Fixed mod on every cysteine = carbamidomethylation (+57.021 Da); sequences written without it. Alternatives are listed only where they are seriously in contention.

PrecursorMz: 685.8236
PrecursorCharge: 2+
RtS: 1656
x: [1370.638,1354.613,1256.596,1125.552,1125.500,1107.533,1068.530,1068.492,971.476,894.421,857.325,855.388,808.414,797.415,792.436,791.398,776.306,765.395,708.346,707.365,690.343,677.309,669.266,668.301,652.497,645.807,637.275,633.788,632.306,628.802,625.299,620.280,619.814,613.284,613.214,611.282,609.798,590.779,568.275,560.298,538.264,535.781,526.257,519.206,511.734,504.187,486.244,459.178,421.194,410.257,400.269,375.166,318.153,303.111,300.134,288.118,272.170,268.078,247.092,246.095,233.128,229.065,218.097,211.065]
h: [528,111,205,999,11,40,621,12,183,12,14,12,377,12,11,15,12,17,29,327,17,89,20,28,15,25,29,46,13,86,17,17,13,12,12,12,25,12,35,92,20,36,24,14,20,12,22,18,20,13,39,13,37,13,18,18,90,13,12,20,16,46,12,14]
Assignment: NMGPYTFCKPR, probability 0.99
Modifications: only the fixed ones
Molecular formula: C60H91N17O16S2
Theoretical neutral mass: 1369.6271 Da
Error: +4.0 ppm
Bonds covered: 9 of 10
Observed mass: 1369.633 Da
Order not fixed by the main ion series: P10-R11
Fragment ions: [(218.097, "a2+"), (229.065, "b2-NH3+"), (246.095, "b2+"), (272.170, "y2+"), (303.111, "b3+"), (400.269, "y3+"), (486.244, "y7++"), (526.257, "y8-NH3++"), (560.298, "y4+"), (620.280, "y10-NH3++"), (628.802, "y10++"), (669.266, "int PYTFC"), (677.309, "prec-NH3++"), (690.343, "y5-NH3+"), (707.365, "y5+"), (791.398, "y6-NH3+"), (808.414, "y6+"), (971.476, "y7+"), (1068.530, "y8+"), (1107.533, "y9-H2O+"), (1125.552, "y9+"), (1256.596, "y10+"), (1370.638, "prec+")]

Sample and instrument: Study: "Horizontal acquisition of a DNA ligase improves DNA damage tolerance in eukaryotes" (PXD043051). The sample is from Adineta vaga. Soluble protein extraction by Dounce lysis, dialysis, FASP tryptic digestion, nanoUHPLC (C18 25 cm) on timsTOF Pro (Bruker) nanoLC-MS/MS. Experimental condition: material: whole animal soluble protein extract. Protease used: trypsin. What were the spectra measured on? timsTOF Pro.